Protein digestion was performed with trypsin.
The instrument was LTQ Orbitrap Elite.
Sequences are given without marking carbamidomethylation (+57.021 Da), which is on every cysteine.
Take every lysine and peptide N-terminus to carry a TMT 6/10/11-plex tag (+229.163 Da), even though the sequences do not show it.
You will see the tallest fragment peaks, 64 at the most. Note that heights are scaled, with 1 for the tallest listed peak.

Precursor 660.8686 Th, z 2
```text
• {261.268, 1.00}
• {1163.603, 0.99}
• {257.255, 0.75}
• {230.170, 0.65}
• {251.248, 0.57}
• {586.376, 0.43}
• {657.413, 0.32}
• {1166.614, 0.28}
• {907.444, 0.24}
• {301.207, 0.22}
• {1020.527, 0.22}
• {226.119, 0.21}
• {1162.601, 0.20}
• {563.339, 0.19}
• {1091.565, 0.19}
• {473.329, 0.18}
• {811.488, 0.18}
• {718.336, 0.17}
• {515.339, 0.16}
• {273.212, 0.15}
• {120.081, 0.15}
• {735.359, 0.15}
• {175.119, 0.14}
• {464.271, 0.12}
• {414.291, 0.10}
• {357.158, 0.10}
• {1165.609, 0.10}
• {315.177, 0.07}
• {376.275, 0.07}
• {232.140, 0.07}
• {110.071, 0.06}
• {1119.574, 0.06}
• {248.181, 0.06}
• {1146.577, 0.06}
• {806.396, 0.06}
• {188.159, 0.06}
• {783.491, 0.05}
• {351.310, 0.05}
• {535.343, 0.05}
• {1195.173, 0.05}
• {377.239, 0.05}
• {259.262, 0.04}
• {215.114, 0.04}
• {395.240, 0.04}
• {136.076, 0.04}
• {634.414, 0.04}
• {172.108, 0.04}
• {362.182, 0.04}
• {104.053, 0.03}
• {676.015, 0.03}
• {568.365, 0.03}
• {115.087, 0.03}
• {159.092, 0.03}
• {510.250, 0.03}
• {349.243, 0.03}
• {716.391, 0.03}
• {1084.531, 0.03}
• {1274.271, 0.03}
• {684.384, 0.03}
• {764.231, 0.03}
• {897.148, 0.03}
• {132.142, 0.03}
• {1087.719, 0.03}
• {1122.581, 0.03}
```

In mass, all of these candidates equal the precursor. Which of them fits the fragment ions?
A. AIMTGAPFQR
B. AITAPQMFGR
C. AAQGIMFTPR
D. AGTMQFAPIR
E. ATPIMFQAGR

The answer is B. Compare the matched b and y ions: 5 for A, 12 for B, 3 for C, 3 for D and 4 for E.

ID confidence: confident, 99%
Peak identities:
104.053 → Imm-M
120.081 → Imm-F
175.119 → y1
215.114 → y2-NH3
230.170 → cleaved tag
232.140 → y2
273.212 → a1
301.207 → b1
357.158 → PQM internal
362.182 → y3-NH3
414.291 → b2
510.250 → y4
515.339 → b3
568.365 → b4-H2O
586.376 → b4
718.336 → y6-NH3
735.359 → y6
783.491 → a6
806.396 → y7
811.488 → b6
907.444 → y8
1020.527 → y9